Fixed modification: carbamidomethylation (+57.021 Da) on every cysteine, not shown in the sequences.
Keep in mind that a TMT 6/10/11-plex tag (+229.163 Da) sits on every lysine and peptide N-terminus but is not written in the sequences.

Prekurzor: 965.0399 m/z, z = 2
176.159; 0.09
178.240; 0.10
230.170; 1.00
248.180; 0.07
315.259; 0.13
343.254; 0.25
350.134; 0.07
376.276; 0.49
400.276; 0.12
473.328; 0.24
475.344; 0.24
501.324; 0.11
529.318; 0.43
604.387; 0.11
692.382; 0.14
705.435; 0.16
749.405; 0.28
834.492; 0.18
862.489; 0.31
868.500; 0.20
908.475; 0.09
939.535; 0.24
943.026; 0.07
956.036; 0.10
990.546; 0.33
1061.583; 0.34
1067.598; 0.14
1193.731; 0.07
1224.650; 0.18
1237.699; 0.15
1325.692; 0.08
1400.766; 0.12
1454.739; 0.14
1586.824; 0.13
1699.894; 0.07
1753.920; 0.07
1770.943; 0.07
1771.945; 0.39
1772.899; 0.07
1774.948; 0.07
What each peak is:
m/z 376.276: y1 +K
m/z 475.344: y2 +V
m/z 604.387: y3 +E
m/z 705.435: y4 +T
m/z 868.500: y5 +Y
m/z 939.535: y6 +A
m/z 1067.598: y7 +Q
m/z 1237.699: y9 +GL
m/z 1400.766: y10 +Y
m/z 1586.824: y12 +GE
m/z 343.254: b1 +L
m/z 400.276: b2 +G
m/z 529.318: b3 +E
m/z 692.382: b4 +Y
m/z 749.405: b5 +G
m/z 862.489: b6 +L
m/z 990.546: b7 +Q
m/z 1061.583: b8 +A
m/z 1224.650: b9 +Y
m/z 1325.692: b10 +T
m/z 1454.739: b11 +E
m/z 315.259: a1
m/z 501.324: a3
m/z 834.492: a6
m/z 956.036: precursor-H2O^2+
m/z 350.134: int. GEY
m/z 230.170: whole tag
Interpretation: LGEYGLQAYTEVK
Probability: 99%
PTMs: only the fixed ones; Elemental formula: C83[13C]8H143N17[15N]2O26; Calculated mass: 1928.0661 Da; Mass error: -0.4 ppm; Bonds covered: 12 of 12; Source protein: Aldehyde dehydrogenase domain-containing protein (ALDH2, A0ABI8ADG5); Organism: Felis catus; Observed mass: 1928.065 Da; Peptide ends: one end was not made by the enzyme

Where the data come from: The sample was taken from Felis catus. Sample details: material: kidney cortex. Cleavage enzyme: trypsin. Spectra from Orbitrap Fusion Lumos.